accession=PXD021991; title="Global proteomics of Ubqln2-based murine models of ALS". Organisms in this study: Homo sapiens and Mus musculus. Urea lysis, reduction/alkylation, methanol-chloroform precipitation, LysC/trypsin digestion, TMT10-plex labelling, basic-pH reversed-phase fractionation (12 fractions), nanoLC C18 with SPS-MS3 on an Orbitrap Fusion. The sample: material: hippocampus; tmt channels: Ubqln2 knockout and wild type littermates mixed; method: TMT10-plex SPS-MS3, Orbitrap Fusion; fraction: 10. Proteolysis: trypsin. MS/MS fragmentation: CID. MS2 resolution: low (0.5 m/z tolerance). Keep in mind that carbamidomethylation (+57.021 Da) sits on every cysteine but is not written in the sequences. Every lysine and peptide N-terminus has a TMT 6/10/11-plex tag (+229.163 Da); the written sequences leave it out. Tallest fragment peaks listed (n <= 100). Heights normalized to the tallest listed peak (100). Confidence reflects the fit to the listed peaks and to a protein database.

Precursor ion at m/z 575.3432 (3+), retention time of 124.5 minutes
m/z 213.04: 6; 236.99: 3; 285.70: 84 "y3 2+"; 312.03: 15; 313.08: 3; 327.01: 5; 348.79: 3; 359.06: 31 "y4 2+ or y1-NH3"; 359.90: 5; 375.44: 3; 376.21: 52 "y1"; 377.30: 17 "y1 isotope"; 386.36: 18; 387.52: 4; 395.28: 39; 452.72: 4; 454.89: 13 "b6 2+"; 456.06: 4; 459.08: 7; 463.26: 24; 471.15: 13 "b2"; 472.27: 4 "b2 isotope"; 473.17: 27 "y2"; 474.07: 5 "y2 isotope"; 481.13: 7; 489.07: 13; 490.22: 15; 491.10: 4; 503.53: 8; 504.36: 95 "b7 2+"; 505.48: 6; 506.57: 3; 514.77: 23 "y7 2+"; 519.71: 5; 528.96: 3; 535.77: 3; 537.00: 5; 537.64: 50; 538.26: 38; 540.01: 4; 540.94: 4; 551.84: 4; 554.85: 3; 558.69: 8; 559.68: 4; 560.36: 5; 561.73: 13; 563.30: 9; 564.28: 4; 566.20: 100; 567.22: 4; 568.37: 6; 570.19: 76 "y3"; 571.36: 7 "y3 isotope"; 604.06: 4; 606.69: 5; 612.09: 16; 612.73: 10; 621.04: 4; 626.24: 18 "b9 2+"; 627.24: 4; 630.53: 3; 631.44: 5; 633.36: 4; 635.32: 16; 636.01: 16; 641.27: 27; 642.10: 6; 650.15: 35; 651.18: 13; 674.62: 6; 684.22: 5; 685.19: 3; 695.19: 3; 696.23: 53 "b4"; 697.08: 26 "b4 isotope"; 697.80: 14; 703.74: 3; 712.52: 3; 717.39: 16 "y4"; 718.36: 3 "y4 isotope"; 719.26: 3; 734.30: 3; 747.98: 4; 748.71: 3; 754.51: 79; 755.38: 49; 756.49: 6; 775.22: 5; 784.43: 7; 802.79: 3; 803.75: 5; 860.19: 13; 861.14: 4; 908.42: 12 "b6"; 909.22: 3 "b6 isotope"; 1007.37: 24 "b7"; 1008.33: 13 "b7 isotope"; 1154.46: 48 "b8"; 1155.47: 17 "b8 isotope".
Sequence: QIPQPDVFPPK
Est. probability: 99%
Mods: only the fixed ones
Mass error: +0.2 ppm
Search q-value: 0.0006
Source protein: Plasma membrane calcium-transporting ATPase 4 (Atp2b4, Q6Q477)
Protein positions: 490-500
Order taken from the database: Q1-I2, P3-Q4, P5-D6